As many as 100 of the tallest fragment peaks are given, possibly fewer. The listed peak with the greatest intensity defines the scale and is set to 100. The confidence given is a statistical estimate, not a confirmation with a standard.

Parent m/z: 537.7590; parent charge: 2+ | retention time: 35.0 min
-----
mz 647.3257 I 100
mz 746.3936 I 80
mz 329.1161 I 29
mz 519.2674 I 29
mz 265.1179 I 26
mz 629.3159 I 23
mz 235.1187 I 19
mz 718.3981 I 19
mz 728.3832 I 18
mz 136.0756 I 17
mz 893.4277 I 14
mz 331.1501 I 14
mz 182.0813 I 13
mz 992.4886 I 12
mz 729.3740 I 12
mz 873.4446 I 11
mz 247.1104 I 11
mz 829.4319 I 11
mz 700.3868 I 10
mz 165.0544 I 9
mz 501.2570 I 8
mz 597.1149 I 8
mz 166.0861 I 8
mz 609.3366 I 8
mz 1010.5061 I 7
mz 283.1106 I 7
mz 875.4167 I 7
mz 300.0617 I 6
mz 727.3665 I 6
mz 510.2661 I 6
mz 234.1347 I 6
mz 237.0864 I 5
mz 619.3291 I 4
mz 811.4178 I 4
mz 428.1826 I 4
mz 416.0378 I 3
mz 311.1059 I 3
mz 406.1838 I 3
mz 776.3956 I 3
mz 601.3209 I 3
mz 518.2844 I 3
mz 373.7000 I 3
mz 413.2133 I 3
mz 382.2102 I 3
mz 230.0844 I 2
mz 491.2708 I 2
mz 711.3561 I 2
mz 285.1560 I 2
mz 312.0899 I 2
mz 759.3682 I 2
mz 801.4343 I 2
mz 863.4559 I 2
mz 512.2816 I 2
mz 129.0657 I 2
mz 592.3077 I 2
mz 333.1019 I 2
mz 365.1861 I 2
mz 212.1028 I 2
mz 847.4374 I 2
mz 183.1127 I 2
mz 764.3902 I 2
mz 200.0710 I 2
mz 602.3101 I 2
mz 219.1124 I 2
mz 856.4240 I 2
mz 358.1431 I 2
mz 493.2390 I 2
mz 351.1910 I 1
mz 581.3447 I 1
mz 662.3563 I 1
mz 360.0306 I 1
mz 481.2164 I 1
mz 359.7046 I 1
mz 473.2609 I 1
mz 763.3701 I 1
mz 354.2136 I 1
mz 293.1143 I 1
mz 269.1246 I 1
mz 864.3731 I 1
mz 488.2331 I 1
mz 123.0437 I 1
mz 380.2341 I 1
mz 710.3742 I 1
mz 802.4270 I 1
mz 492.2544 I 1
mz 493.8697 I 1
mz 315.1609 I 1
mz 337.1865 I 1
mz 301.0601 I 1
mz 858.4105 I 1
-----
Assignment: HPNGLQVM[Oxidation]Y, confident, 99%
Mods: oxidation on M8 | Chemical formula: C47H71N13O14S | Precursor mass error: +6.5 ppm | Share of listed intensity explained: 76% | Backbone bonds with an ion: 6 of 8 | Organism: Homo sapiens
Marked peaks: 136.0756 -> imm(Y) | 182.0813 -> y1 | 212.1028 -> internal-PN | 235.1187 -> b2 | 247.1104 -> internal-VM[Oxidation] | 265.1179 -> y2-64 | 269.1246 -> internal-PNG | 285.1560 -> internal-NGL | 311.1059 -> y2-18 | 315.1609 -> b6-18^2+ | 329.1161 -> y2 | 331.1501 -> b3-18 | 365.1861 -> b7-17^2+ | 373.7000 -> b7^2+ | 382.2102 -> internal-PNGL | 406.1838 -> b4 | 413.2133 -> internal-NGLQ | 428.1826 -> y3 | 491.2708 -> a5 | 501.2570 -> b5-18 | 510.2661 -> internal-PNGLQ | 519.2674 -> b5 | 609.3366 -> internal-PNGLQV | 619.3291 -> a6 | 629.3159 -> b6-18 | 647.3257 -> b6 | 718.3981 -> a7 | 728.3832 -> b7-18 | 729.3740 -> b7-17 | 746.3936 -> b7 | 776.3956 -> y7-64 | 829.4319 -> b8-64 | 873.4446 -> y8-64 | 875.4167 -> b8-18 | 893.4277 -> b8

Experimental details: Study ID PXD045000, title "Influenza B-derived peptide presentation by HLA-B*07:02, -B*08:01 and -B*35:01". This sample is of Homo sapiens origin. Experimental condition: strain: C1R.B*35:01; material: B-lymphoblastoid cells; genotype: transfected with HLA-B*35:01; treatment: uninfected; extract: HLA class I peptides immunopurified with W6/32 antibody; fraction: pool 8. There was no protease digestion in this experiment. The instrument was Q Exactive.